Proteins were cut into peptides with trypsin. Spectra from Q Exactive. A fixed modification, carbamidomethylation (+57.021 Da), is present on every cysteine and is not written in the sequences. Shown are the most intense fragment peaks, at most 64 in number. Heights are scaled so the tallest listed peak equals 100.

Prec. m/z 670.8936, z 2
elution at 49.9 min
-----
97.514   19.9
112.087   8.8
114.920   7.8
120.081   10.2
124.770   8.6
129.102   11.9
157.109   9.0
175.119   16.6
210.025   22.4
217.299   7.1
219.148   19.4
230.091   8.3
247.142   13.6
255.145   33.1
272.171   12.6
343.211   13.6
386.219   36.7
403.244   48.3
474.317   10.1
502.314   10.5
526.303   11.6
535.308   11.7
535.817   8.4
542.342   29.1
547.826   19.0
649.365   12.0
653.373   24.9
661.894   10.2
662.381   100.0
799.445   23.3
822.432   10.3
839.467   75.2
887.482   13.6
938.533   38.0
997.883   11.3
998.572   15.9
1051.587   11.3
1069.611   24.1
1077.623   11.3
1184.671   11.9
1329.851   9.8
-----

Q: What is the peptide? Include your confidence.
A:
1. FVRVPAEAKAPR (confidence 99%)

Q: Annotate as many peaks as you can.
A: 175.119 (y1 +R); 272.171 (y2 +P); 343.211 (y3 +A); 542.342 (y5 +AK); 839.467 (y8 +PAE); 938.533 (y9 +V); 547.826 (y10++ +R); 247.142 (b2 +FV); 403.244 (b3 +R); 502.314 (b4 +V); 799.445 (b7 +PAE); 998.572 (b9 +AK); 1069.611 (b10 +A); 535.308 (b10++); 157.109 (y1-H2O); 255.145 (y2-NH3); 822.432 (y8-NH3); 1077.623 (y10-NH3); 386.219 (b3-NH3); 653.373 (b6-NH3); 1051.587 (b10-H2O); 526.303 (b10-H2O++); 219.148 (a2); 474.317 (a4); 661.894 (p-H2O++); 662.381 (p-NH3++); 112.087 (imm(R-NH3)); 120.081 (imm(F))

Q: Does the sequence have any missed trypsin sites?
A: Cleavage did not occur after R3 and K9; the total is 2.

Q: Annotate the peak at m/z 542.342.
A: m/z 542.342 is assigned as y5, that is, the last 5 residues (AKAPR), charge 1+.

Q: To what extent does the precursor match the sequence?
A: The expected m/z is 670.8935, making the error +0.1 ppm.